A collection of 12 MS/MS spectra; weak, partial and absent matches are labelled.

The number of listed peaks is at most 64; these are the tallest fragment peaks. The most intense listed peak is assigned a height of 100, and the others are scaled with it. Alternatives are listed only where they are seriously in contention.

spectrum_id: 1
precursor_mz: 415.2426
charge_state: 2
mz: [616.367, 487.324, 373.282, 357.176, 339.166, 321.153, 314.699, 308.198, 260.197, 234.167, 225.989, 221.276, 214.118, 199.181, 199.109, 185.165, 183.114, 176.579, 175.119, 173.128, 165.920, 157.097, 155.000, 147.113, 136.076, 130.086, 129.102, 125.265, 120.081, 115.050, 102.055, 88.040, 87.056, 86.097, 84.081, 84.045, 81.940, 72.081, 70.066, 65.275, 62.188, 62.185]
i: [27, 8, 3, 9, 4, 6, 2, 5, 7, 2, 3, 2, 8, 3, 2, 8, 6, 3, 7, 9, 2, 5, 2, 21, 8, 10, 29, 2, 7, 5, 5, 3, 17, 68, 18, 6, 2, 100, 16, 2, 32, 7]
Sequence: GGVENLLK (confidence 0.99)
Elemental formula: C36H64N10O12
Matched intensity: 71%
Residues the ladder does not order: none
Labelled peaks: y1 = 147.113 | y2 = 260.197 | y3 = 373.282 | y4 = 487.324 | y5 = 616.367 | b2 = 115.050 | b3 = 214.118 | y1-H2O = 129.102 | y1-NH3 = 130.086 | a2 = 87.056 | internal GV = 157.097 | internal ENL-H2O = 339.166 | internal ENL = 357.176 | Imm-V = 72.081 | Imm-E-H2O = 84.045 | Imm-K-NH3 = 84.081 | Imm-L/I = 86.097 | Imm-E = 102.055

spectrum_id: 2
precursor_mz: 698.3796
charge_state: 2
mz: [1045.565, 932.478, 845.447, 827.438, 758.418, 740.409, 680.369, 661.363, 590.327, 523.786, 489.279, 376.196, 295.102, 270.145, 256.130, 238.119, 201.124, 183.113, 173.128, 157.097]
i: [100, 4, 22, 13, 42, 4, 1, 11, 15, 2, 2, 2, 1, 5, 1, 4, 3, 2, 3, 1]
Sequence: unknown

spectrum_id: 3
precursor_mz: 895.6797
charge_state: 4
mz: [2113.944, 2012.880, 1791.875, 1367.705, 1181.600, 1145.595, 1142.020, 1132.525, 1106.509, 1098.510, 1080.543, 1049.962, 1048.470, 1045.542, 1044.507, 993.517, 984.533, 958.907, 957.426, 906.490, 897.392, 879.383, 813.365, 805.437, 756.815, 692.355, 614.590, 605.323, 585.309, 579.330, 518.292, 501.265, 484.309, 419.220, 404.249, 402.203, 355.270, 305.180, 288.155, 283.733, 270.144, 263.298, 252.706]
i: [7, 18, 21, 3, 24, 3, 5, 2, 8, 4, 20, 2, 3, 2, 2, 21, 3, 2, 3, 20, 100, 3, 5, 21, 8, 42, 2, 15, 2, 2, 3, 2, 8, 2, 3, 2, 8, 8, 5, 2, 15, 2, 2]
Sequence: KLLEGEEC[+47.9847]RM[+15.9949]SGDLSSNVTVSVTSSTISSNVASK (confidence 0.80)
Labelled peaks: y3 = 305.180 | y4 = 404.249 | y5 = 518.292 | y6 = 605.323 | y7 = 692.355 | y8 = 805.437 | y9 = 906.490 | y10 = 993.517 | y11 = 1080.543 | y12 = 1181.600 | y14 = 1367.705 | b3 = 355.270 | b4 = 484.309 | b9 = 1106.509 | b13(2+) = 756.815 | b14(2+) = 813.365 | b18 = 2012.880 | b19 = 2113.944 | y3-NH3 = 288.155 | y5-NH3 = 501.265 | b19-H2O(2+) = 1048.470

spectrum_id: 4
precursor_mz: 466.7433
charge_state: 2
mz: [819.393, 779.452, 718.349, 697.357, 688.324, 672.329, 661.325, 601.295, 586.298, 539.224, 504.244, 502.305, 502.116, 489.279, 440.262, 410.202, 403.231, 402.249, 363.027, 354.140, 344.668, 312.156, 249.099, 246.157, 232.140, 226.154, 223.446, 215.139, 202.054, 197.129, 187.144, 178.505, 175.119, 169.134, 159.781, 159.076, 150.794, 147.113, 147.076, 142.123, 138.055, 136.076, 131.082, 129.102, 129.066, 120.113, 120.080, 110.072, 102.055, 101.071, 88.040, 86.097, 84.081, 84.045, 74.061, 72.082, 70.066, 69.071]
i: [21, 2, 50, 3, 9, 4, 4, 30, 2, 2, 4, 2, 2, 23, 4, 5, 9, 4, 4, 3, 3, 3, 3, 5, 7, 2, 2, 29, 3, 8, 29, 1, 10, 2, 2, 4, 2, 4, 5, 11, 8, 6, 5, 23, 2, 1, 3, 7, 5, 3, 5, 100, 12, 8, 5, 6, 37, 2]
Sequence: ITGGDSGIGR (confidence 0.99)
Elemental formula: C37H65N13O15
Matched intensity: 56%
Residues the ladder does not order: G4-D5, G7-I8
Labelled peaks: y1 = 175.119 | y2 = 232.140 | y4 = 402.249 | y5 = 489.279 | y7 = 661.325 | y8 = 718.349 | y9 = 819.393 | y9(2+) = 410.202 | b2 = 215.139 | y6-H2O = 586.298 | b2-H2O = 197.129 | a2 = 187.144 | internal TG-CO = 131.082 | internal TG = 159.076 | Imm-T = 74.061 | Imm-L/I = 86.097 | Imm-D = 88.040

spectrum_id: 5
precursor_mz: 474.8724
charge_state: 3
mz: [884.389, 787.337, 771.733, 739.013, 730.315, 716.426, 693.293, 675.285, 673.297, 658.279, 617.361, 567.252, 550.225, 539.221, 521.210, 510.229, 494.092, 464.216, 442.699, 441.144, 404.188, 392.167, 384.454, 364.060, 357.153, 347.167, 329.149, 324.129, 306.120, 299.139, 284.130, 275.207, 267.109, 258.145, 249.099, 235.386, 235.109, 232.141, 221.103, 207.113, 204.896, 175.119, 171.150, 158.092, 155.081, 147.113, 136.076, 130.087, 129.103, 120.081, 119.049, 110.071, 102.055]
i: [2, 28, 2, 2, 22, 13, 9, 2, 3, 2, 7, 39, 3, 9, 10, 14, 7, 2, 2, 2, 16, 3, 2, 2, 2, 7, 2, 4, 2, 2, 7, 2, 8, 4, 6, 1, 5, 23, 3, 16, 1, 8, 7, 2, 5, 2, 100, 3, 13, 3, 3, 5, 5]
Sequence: EHGNTPGYYD[+57.0215]GR (confidence 0.75)
Labelled peaks: y1 = 175.119 | y2 = 232.141 | y3 = 404.188 | y4 = 567.252 | y4(2+) = 284.130 | y5 = 730.315 | y6 = 787.337 | y7 = 884.389 | y7(2+) = 442.699 | b2 = 267.109 | b3 = 324.129 | b5 = 539.221 | b7 = 693.293 | y1-NH3 = 158.092 | y4-NH3 = 550.225 | b2-H2O = 249.099 | b3-H2O = 306.120 | b5-H2O = 521.210 | b7-H2O = 675.285 | a1 = 102.055 | internal PG = 155.081 | Imm-H = 110.071 | Imm-Y = 136.076

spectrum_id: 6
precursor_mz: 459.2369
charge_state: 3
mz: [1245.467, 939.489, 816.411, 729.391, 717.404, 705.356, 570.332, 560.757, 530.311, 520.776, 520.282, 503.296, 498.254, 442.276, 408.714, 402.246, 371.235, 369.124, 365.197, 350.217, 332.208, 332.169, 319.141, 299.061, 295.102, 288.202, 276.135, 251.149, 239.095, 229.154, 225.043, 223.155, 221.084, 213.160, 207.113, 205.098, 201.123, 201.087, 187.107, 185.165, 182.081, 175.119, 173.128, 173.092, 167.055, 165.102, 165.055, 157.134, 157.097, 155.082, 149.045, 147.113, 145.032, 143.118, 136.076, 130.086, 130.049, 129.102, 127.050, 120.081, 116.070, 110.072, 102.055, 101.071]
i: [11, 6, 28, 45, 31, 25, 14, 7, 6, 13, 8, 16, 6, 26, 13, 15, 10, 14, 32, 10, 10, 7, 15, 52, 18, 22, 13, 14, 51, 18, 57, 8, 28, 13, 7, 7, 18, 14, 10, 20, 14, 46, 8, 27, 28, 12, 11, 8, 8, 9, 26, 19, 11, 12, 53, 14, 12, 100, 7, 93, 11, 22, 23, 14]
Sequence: NGFQISPEEARK (confidence 0.85)
Elemental formula: C59H94N18O20
Matched intensity: 33%
Residues the ladder does not order: N1-F3, Q4-I5, P7-E8, E9-R11
Labelled peaks: y1 = 147.113 | y4 = 503.296 | y6 = 729.391 | y6(2+) = 365.197 | y7 = 816.411 | y7(2+) = 408.714 | b3 = 319.141 | y1-H2O = 129.102 | y1-NH3 = 130.086 | y9-H2O(2+) = 520.282 | y9-NH3(2+) = 520.776 | Imm-Q = 101.071 | Imm-E = 102.055 | Imm-F = 120.081

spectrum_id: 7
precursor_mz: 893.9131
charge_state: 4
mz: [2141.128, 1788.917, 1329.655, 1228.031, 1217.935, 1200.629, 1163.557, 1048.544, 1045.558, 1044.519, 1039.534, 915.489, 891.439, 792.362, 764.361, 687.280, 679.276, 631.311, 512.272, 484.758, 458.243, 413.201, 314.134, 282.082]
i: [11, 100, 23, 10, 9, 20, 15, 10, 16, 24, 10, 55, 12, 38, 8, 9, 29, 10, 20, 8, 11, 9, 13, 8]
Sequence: AAMM[+31.9898]ELIVDLDDEVM[+15.9949]ENYLEGVEPDEATVKR (confidence 0.20); else AAM[+31.9898]MELIVDLDDEVM[+15.9949]ENYLEGVEPDEATVKR (confidence 0.15)
Labelled peaks, taking the likeliest candidate: y8 = 915.489 | y8(2+) = 458.243 | y9 = 1044.519 | y11 = 1200.629 | y12 = 1329.655 | b6 = 679.276 | b7 = 792.362 | b8 = 891.439 | a7 = 764.361

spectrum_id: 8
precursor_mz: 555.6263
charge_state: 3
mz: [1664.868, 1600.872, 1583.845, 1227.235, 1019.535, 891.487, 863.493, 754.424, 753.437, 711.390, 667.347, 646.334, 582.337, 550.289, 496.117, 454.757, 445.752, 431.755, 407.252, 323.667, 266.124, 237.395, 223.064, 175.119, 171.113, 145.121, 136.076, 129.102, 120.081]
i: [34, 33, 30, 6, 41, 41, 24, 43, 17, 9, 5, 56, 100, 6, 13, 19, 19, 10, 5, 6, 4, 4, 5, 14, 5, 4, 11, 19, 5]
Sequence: AVRLQGQHQ[+0.9840]PM[+15.9949]QVR (confidence 0.50); else AVRLQGQ[+0.9840]HQPM[+15.9949]QVR (confidence 0.20); else AVRLQ[+0.9840]GQHQPM[+15.9949]QVR (confidence 0.10)
Labelled peaks, taking the likeliest candidate: y1 = 175.119 | y5 = 646.334 | y5(2+) = 323.667 | b2 = 171.113 | b7 = 753.437 | b8(2+) = 445.752 | b9 = 1019.535 | y5-CH4SO = 582.337 | b10-NH3(2+) = 550.289 | p = 1664.868

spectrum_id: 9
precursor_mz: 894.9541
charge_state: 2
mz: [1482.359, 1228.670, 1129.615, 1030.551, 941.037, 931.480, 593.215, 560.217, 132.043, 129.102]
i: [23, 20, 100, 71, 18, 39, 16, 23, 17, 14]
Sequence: SVDEEVVVAEEGIREK at M+1 (confidence 0.90)
Elemental formula: C75H126N20O30
Matched intensity: 72%
Residues the ladder does not order: S1-E5, A9-K16
Labelled peaks: y8 = 931.480 | y9 = 1030.551 | y10 = 1129.615 | b5 = 560.217 | y1-H2O = 129.102

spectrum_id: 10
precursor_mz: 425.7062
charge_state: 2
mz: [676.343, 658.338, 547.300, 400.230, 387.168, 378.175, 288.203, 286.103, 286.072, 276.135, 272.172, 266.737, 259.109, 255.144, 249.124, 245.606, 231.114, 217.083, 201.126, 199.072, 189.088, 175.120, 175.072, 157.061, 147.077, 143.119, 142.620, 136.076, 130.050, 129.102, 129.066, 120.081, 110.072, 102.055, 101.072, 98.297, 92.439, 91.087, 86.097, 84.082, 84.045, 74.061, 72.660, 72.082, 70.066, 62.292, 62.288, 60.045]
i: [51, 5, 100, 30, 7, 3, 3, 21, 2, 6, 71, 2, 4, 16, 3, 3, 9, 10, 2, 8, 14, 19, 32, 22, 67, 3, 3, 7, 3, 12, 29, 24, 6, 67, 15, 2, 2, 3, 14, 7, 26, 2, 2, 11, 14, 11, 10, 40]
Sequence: SSEFQPR (confidence 0.99)
Elemental formula: C36H55N11O13
Matched intensity: 80%
Residues the ladder does not order: none
Labelled peaks: y1 = 175.120 | y2 = 272.172 | y3 = 400.230 | y4 = 547.300 | y5 = 676.343 | b2 = 175.072 | y2-NH3 = 255.144 | y5-H2O = 658.338 | b2-H2O = 157.061 | b3-H2O = 286.103 | a1 = 60.045 | a2 = 147.077 | internal SE-CO = 189.088 | internal SE-H2O = 199.072 | internal SE = 217.083 | internal FQ = 276.135 | Imm-P = 70.066 | Imm-E-H2O = 84.045 | Imm-Q = 101.072 | Imm-E = 102.055 | Imm-F = 120.081

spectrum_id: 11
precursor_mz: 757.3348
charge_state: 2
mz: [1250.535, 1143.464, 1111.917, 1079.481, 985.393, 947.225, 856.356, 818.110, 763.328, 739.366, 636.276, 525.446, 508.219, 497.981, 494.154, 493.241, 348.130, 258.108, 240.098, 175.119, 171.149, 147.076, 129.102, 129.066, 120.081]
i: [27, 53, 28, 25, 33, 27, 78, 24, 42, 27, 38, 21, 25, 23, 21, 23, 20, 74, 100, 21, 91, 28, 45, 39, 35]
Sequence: EQLGTEGYQQ[+0.9840]M[+15.9949]GR (confidence 0.90); else EQLGTEGYQ[+0.9840]QM[+15.9949]GR (confidence 0.05)
Elemental formula: C61H96N18O25S
Matched intensity: 46%
Residues the ladder does not order: E1-Q2, G4-T5, G7-Y8, Q10-G12
Labelled peaks, taking the likeliest candidate: y1 = 175.119 | y4 = 508.219 | y5 = 636.276 | y7 = 856.356 | y8 = 985.393 | y10 = 1143.464 | b2 = 258.108 | y10-CH4SO = 1079.481 | b2-H2O = 240.098

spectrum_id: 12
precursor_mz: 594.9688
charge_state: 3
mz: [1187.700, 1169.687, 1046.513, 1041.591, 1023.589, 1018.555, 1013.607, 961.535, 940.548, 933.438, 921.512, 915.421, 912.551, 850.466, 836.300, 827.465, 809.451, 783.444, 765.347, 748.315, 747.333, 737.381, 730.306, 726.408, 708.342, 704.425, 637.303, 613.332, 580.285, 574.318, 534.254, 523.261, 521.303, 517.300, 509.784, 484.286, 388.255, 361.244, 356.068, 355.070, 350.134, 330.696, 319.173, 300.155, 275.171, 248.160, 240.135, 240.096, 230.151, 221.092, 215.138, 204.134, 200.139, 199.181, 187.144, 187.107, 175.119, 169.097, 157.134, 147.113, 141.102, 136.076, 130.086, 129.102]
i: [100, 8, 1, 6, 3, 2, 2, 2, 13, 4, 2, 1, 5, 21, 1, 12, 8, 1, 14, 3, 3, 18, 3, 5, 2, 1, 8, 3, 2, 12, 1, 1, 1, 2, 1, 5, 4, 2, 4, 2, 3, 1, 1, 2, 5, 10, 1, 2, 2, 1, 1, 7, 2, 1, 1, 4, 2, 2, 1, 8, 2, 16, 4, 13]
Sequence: no reliable match

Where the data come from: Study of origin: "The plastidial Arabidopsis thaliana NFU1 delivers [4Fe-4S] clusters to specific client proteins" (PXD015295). The sample derives from Arabidopsis thaliana. Protease for the digest: trypsin. Which instrument? Q Exactive. The peak lists were processed by MaxQuant, which moves fragments of known charge to their 1+ m/z.